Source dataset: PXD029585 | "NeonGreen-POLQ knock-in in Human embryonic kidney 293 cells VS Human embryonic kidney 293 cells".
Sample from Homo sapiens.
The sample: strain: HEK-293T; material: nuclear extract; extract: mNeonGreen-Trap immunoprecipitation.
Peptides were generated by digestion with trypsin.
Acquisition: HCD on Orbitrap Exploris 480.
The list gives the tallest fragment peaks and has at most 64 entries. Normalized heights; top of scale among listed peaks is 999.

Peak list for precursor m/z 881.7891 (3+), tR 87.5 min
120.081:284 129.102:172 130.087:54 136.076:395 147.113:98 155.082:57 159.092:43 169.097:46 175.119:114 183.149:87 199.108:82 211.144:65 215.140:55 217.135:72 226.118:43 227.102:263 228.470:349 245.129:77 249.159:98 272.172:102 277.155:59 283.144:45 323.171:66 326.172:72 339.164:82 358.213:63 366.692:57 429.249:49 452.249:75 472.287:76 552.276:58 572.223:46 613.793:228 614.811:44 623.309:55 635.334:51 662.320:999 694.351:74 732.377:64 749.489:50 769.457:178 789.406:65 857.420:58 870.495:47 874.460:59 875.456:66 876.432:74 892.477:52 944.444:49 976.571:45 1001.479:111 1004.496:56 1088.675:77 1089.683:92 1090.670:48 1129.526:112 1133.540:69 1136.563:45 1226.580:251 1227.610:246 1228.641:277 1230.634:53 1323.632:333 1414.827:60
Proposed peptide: YLSSVLASAPFLAPPGAGSYAAGAGGYK (probable)
Modified residues: none | Chemical formula: C123H183N29O36 | Error: +2.8 ppm | Share of listed intensity explained: 57% | Backbone bonds with an ion: 11 of 27 | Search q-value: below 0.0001 | Protein: Proline-rich protein 12 (PRR12, Q9ULL5) | Protein positions: 589-616 | Organism: Homo sapiens | Observed mass: 2642.345 Da | Order not fixed by the main ion series: Y1-L2, S3-A9, P10-A13, G16-G18, G23-Y27
Interpreted peaks: 120.081: imm. F, 129.102: y1-H2O, 130.087: y1-NH3, 136.076: imm. Y, 147.113: y1, 155.082: internal PG, 169.097: internal AP, 217.135: internal PF-CO, 226.118: internal PGA, 245.129: internal PF, 249.159: a2, 277.155: b2, 323.171: internal APPG, 339.164: y8-NH3²⁺, 358.213: internal PFL, 429.249: internal APFL, 552.276: y6, 613.793: y14²⁺, 623.309: y7, 662.320: y15²⁺, 694.351: y8, 857.420: y9, 874.460: b9-H2O, 875.456: b9-H2O 13C, 876.432: y19²⁺, 892.477: b9, 944.444: y10, 1129.526: y13, 1226.580: y14, 1323.632: y15